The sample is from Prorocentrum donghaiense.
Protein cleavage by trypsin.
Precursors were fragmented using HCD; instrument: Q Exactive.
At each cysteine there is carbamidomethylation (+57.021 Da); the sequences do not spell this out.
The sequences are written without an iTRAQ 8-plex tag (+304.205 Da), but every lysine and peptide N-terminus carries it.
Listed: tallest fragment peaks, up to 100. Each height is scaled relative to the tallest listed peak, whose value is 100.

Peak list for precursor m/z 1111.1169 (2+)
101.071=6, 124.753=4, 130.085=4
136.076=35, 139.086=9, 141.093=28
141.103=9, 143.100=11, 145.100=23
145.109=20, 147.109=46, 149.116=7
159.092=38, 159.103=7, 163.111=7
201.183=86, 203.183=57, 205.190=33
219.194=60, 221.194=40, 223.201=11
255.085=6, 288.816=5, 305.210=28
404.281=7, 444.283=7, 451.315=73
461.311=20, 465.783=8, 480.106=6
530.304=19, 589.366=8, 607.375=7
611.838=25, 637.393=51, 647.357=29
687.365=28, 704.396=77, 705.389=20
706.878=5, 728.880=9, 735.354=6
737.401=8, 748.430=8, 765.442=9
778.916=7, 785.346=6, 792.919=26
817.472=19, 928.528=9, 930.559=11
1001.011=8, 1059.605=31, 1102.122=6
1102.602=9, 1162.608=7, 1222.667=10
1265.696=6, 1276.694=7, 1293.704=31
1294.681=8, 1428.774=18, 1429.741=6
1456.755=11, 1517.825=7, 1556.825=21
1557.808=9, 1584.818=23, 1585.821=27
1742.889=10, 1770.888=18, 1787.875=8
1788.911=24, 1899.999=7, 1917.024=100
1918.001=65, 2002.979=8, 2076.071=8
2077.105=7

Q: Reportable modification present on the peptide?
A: No, none to report.

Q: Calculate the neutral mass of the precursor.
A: Take the m/z, subtract 1.00728, multiply what remains by 2, and you get 2220.219 Da.

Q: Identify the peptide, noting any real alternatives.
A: RQDIIEYAYQWK - almost certain

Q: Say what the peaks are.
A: 451.32 (y1); 637.39 (y2); 765.44 (y3); 928.53 (y4); 1162.61 (y6); 1517.83 (y9); 461.31 (b1); 589.37 (b2); 704.40 (b3); 817.47 (b4); 930.56 (b5); 1059.61 (b6); 530.30 (b6++); 1222.67 (b7); 611.84 (b7++); 1293.70 (b8); 647.36 (b8++); 1456.76 (b9); 728.88 (b9++); 1584.82 (b10); 792.92 (b10++); 1770.89 (b11); 748.43 (y3-NH3); 1742.89 (y11-H2O); 687.37 (b3-NH3); 1276.69 (b8-NH3); 1428.77 (a9); 1556.83 (a10); 1102.12 (p-H2O++); 1102.60 (p-NH3++); 101.07 (imm(Q)); 136.08 (imm(Y)); 159.09 (imm(W)); 305.21 (intact tag); 1585.82 (b10 13C)

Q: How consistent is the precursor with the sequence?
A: Theoretical m/z 1111.1149; mass error +1.8 ppm.

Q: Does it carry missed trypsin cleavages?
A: The sequence shows 1: after R1.

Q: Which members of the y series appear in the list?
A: y1, y2, y3, y4, y6 and y9.